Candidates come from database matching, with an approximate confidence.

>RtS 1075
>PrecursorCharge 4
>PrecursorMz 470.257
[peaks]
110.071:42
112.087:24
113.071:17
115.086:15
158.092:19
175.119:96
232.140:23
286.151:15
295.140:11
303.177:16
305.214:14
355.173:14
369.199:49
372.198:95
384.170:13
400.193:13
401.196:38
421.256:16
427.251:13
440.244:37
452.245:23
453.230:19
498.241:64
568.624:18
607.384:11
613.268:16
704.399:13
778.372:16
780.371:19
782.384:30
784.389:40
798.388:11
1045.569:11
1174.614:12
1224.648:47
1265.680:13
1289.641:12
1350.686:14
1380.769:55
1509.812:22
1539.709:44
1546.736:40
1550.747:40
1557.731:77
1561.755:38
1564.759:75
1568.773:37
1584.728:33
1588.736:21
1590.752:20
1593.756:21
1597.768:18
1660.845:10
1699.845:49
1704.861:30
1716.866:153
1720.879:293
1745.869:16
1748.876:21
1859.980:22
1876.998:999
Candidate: [+304.2071]-QRDEK[+304.2071]DEHGR
Assignment confidence: highly likely
Modified residues: a TMTpro tag on the N-terminus and a TMTpro tag on K5
Matched intensity: 15%
Bond coverage: 8 of 9
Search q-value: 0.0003
Protein's organism: Rattus norvegicus
Neutral mass: 1876.999 Da
Residues the ladder does not order: Q1-R2
Peak identities:
ion	m/z
imm. H	110.071
imm. R-NH3	112.087
y1-NH3	158.092
y1	175.119
y2	232.140
whole tag	305.214
y3	369.199
y4	498.241
y5	613.268
b3	704.399
y6	1045.569
y7	1174.614
y8	1289.641
b6	1380.769
b7	1509.812

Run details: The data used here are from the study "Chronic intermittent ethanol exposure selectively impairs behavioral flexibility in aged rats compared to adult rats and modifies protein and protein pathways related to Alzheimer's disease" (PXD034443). The sample material stems from Rattus norvegicus. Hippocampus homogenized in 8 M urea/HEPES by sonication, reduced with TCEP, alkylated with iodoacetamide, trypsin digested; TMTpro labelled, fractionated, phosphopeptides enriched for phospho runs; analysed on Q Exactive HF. Experimental condition: material: hippocampus; time: aged (70 weeks old at start); extract: phosphopeptide enrichment; tmt mix: ethanol gavage and water gavage rats; fraction: 5. For digestion, trypsin was used. The experiment used Q Exactive HF as its mass spectrometer.